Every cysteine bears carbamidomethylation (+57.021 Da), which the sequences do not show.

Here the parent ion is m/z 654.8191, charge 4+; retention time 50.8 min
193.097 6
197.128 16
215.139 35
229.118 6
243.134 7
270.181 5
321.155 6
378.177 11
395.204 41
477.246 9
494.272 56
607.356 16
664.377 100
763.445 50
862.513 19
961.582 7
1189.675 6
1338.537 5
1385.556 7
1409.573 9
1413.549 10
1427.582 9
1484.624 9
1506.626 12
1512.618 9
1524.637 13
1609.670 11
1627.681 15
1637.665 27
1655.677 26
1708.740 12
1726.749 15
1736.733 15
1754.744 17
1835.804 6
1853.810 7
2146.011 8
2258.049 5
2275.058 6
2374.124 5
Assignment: EIVEACTIIECAPMVVVGIVGYR + a calcium ion in place of two protons (+37.947 Da) (site open)
Reliability: probable
Protein match: 60S ribosomal protein L3 (PF3D7_1027800, Q8IJC6); Observed mass: 2615.247 Da
Annotation: y3 395.204; y4 494.272; y5 607.356; y6 664.377; y7 763.445; y8 862.513; y9 961.582; y11 1189.675; y19 2146.011; y20 2275.058; y21 2374.124; b2 243.134; b12 1427.582; b13 1524.637; b14 1655.677; b15 1754.744; b16 1853.810; y2-NH3 321.155; y3-NH3 378.177; y4-NH3 477.246; y20-NH3 2258.049; b11-H2O 1338.537; b12-H2O 1409.573; b13-H2O 1506.626; b14-H2O 1637.665; b15-H2O 1736.733; b16-H2O 1835.804; a2 215.139; a14 1627.681; a15 1726.749; int. VE 229.118; int. VGI 270.181

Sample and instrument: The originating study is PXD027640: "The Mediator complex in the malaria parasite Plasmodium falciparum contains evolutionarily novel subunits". Taxon: Plasmodium falciparum 3D7. Recorded for this sample: strain: 3D7; genotype: PfMed31 HA-tagged; treatment: bait: PfMed31-HA. Digestion protease: trypsin. The experiment used Q Exactive as its mass spectrometer.